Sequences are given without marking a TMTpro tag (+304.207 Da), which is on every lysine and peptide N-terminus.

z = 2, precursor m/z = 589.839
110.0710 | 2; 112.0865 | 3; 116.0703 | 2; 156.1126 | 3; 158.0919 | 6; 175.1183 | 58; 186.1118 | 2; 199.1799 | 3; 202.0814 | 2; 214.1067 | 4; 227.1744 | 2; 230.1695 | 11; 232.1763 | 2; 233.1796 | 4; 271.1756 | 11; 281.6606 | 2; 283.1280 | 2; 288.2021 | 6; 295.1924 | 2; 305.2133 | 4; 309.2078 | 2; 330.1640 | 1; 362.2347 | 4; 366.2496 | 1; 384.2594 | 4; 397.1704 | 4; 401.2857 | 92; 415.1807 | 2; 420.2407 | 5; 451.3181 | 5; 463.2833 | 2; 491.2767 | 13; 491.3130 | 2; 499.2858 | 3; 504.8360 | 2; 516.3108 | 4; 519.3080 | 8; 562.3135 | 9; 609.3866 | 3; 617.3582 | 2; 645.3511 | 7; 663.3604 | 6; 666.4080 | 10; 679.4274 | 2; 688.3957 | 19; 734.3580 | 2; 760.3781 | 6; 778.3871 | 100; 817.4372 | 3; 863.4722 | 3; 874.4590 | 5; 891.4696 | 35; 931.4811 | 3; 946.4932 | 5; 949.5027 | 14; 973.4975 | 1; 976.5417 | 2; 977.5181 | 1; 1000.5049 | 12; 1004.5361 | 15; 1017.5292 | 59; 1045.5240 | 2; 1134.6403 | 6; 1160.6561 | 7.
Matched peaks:
175.1183: y1
288.2021: y2
401.2857: y3
516.3108: y4
617.3582: y5
688.3957: y6
817.4372: y7
362.2347: b1
491.2767: b2
562.3135: b3
663.3604: b4
778.3871: b5
891.4696: b6
158.0919: y1-NH3
271.1756: y2-NH3
384.2594: y3-NH3
499.2858: y4-NH3
645.3511: b4-H2O
760.3781: b5-H2O
463.2833: a2
863.4722: a6
199.1799: int. LL-CO
227.1744: int. LL
330.1640: int. TDL
112.0865: Imm-R-NH3
305.2133: intact tag
Candidate peptides: {"GEATDLLR": 0.99}
Share of listed intensity explained: 65%
Cleavages seen: 7 of 7
From protein: Caveolae-associated protein 1 (Cavin1, O54724)
Measured neutral mass: 1177.663 Da
Stretches of unproven order: none

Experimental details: In terms of species, the sample is from Mus musculus. Sample details: strain: C57BL/6J; genotype: wild type; mixed in run: ages 6, 15, 24 and 30 months. The proteins underwent trypsin digestion. Source instrument: Orbitrap Fusion Lumos.